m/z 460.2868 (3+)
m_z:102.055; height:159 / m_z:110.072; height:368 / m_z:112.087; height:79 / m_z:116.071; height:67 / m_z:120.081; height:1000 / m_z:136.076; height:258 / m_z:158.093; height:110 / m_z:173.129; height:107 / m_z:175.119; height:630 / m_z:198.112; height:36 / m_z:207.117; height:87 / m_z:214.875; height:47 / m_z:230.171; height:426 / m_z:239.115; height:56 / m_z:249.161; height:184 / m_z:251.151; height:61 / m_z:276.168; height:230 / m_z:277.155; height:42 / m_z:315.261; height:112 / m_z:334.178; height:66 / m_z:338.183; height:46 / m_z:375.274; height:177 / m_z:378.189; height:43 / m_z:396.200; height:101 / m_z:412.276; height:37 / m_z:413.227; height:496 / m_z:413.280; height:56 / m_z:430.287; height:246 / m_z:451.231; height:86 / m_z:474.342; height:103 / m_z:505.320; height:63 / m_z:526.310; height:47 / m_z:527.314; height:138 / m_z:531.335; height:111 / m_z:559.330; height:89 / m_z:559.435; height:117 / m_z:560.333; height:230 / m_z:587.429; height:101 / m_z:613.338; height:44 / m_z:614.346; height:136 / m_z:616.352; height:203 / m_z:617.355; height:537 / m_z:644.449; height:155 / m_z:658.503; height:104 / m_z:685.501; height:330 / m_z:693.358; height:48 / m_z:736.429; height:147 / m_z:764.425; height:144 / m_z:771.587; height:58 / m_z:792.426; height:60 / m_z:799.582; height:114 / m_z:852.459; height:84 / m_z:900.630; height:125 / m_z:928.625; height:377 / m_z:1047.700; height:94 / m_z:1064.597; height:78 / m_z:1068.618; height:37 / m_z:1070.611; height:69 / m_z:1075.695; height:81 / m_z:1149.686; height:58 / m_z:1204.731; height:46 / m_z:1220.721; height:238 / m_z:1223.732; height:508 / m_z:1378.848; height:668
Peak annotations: [(175.119, "y1"), (451.231, "y3"), (693.358, "y5"), (792.426, "y6"), (587.429, "b1"), (799.582, "b3"), (928.625, "b4"), (1075.695, "b5"), (1204.731, "b6"), (158.093, "y1-NH3"), (559.435, "a1"), (658.503, "a2"), (771.587, "a3"), (900.630, "a4"), (1047.700, "a5"), (1378.848, "prec"), (102.055, "Imm-E"), (112.087, "Imm-R-NH3"), (120.081, "Imm-F"), (230.171, "whole tag")]
Top hit: (+229.16)-K(+229.16)VLEFER
Match probability: 99%
Modifications: a TMT 6/10/11-plex tag on the N-terminus and a TMT 6/10/11-plex tag on K1
Share of listed intensity explained: 41%
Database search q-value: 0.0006
Order not shown by the fragments: none

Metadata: The material is from Homo sapiens. Experimental condition: strain: iPSC line with NKX2-1 GFP and SFTPC tdTomato reporters; material: iPSC-derived alveolar epithelial type 2 cells; genotype: doxycycline-inducible KRAS G12D in AAVS1; extract: whole proteome; tmt mix: doxycycline vs vehicle. Peptides were generated by digestion with trypsin. Note that the instrument was Q Exactive HF-X. The peak lists were processed by MaxQuant, which moves fragments of known charge to their 1+ m/z.